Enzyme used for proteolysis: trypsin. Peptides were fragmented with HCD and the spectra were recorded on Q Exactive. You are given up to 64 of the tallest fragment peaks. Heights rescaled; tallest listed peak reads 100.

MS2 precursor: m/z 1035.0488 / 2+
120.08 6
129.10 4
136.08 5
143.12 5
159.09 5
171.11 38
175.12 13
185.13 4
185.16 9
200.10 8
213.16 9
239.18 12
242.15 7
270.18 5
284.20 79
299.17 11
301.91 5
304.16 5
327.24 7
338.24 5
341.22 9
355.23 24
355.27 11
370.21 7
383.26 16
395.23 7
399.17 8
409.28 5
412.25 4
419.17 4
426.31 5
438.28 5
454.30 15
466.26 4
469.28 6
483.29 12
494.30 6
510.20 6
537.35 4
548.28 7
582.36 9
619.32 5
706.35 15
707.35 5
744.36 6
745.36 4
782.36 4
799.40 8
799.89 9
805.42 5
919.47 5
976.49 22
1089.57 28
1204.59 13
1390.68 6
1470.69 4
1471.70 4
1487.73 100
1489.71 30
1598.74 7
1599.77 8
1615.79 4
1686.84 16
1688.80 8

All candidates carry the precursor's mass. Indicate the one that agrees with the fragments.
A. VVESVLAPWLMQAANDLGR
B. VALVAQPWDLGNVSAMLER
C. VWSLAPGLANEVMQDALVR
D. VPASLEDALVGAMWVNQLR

B, VALVAQPWDLGNVSAMLER.

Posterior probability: 0.99
Identified fragments: 143.12 a(2) | 159.09 imm W | 171.11 b(2) | 175.12 y(1) | 185.13 internal-AL | 185.16 internal-LV-28 | 200.10 internal-AQ | 213.16 internal-LV | 284.20 b(3) | 299.17 internal-VAQ | 304.16 y(2) | 355.27 a(4) | 383.26 b(4) | 399.17 internal-PWD | 426.31 a(5) | 454.30 b(5) | 548.28 y(4) | 582.36 b(6) | 619.32 y(5) | 706.35 y(6) | 744.36 y(13)(2+) | 799.40 y(14)-18(2+) | 799.89 y(14)-17(2+) | 805.42 y(7) | 919.47 y(8) | 976.49 y(9) | 1089.57 y(10) | 1204.59 y(11) | 1390.68 y(12) | 1470.69 y(13)-17 | 1471.70 y(13)-17 isotope | 1487.73 y(13) | 1598.74 y(14)-17 | 1615.79 y(14) | 1686.84 y(15)